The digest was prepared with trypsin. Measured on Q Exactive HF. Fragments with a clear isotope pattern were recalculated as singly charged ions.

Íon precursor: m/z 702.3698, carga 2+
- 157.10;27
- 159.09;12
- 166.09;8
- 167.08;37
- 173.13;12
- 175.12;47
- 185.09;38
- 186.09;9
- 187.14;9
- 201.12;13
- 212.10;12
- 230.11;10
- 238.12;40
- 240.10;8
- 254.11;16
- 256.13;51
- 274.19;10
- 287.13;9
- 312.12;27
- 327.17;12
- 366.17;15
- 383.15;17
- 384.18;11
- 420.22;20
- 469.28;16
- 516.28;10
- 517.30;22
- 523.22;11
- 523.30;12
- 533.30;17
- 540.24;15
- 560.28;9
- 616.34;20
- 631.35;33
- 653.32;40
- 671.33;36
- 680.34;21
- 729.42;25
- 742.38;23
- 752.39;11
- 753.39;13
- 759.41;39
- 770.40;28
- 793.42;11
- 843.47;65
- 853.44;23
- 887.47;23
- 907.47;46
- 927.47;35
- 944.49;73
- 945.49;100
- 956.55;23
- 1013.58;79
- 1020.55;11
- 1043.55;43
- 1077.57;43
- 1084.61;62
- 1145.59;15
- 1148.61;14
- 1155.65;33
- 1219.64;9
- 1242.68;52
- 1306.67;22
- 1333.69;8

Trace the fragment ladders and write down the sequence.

The precursor is at m/z 702.3698, its charge is 2+, and its neutral mass is 1402.725 Da.

y series, C-terminal end first, starting from the mass of water plus a proton (19.018):
y1 175.12: +156.10 = R
y? 420.22: +245.10 = tentatively M + N, order unknown
y? 533.30: +113.08 = L/I
y? 680.34: +147.04 = M(+15.99)
y? 793.42: +113.08 = L/I
y? 907.47: +114.05 = N
y? 1020.55: +113.08 = L/I
y? 1077.57: +57.02 = G
y? 1148.61: +71.04 = A
y? 1219.64: +71.03 = A
y? 1306.67: +87.03 = S
Intact peptide (MH+) less the final y ion: 97.06 = P

Series: b; read from: N-terminus; start: a proton (1.007):
b2 185.09: +184.08 = tentatively P + S, order unknown
b3 256.13: +71.04 = A
b4 327.17: +71.04 = A
b5 384.18: +57.01 = G

Together the steps give PSAAGLNLM(ox)L<gap 245.10>R, with each open stretch written as its mass. L is written for L/I.

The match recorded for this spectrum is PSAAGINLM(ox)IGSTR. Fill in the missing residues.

Gap 245.10 -> GST (245.101)
The whole peptide comes to 1402.724 Da, against 1402.725 measured.

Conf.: 99%
Peak identities:
a2 157.10
b2-H2O 167.08
y1 175.12
b2 185.09
internal SAA-H2O 212.10
internal SAA 230.11
b3-H2O 238.12
b3 256.13
internal SAAG 287.13
b4 327.17
b5-H2O 366.17
b5 384.18
y4 420.22
y5-NH3 516.28
y5 533.30
y6-CH4SO 616.34
y6 680.34
y7-CH4SO 729.42
y7 793.42
y8-CH4SO 843.47
y8 907.47
y9-CH4SO 956.55
y10-CH4SO 1013.58
y9 1020.55
y10 1077.57
y11-CH4SO 1084.61
y11 1148.61
y12-CH4SO 1155.65
y12 1219.64
y13-CH4SO 1242.68
y13 1306.67